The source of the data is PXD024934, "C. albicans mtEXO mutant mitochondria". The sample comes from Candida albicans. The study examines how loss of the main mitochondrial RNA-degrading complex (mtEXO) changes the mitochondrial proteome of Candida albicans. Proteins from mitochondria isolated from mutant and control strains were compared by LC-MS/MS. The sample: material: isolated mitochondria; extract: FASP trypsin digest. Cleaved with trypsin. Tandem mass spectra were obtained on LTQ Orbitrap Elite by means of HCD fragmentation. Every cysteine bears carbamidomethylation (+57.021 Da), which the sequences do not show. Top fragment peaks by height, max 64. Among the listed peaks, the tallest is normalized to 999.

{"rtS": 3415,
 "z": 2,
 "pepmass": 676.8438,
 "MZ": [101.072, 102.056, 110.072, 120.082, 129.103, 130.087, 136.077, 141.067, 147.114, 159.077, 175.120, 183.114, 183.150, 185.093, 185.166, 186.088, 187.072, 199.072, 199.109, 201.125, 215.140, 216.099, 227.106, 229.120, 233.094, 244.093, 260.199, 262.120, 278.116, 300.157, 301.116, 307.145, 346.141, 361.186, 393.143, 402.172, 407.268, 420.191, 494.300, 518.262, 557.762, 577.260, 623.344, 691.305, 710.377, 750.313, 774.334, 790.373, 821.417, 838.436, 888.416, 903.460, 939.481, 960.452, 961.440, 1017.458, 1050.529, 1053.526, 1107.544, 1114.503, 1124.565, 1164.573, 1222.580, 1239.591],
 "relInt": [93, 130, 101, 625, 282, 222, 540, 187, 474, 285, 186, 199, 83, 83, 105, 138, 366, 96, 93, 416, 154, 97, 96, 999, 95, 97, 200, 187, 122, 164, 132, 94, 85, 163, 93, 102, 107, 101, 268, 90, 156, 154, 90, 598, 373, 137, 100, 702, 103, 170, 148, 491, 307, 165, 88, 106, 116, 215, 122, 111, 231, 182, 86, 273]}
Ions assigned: y1 at 147.11, y2 at 260.20, y3 at 407.27, y4 at 494.30, y5 at 623.34, y6 at 710.38, y7 at 838.44, y8 at 939.48, y9 at 1053.53, y10 at 1124.57, y11 at 1239.59, b2 at 229.12, b3 at 300.16, y1-H2O at 129.10, y1-NH3 at 130.09, y9-H2O++ at 518.26, y10-NH3 at 1107.54, a2 at 201.13, DA-CO internal at 159.08, AN internal at 186.09, DA internal at 187.07, NT internal at 216.10, DAN internal at 301.12, imm. Q at 101.07, imm. E at 102.06, imm. F at 120.08
ID: IDANTQSESFIK (99%)
Molecular formula: C58H93N15O22
Intensity explained: 51%
Bond coverage: 11 of 11
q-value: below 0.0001
Protein: Cam1-1p (CAM1-1, A0A1D8PNN8)
Order not fixed by the main ion series: none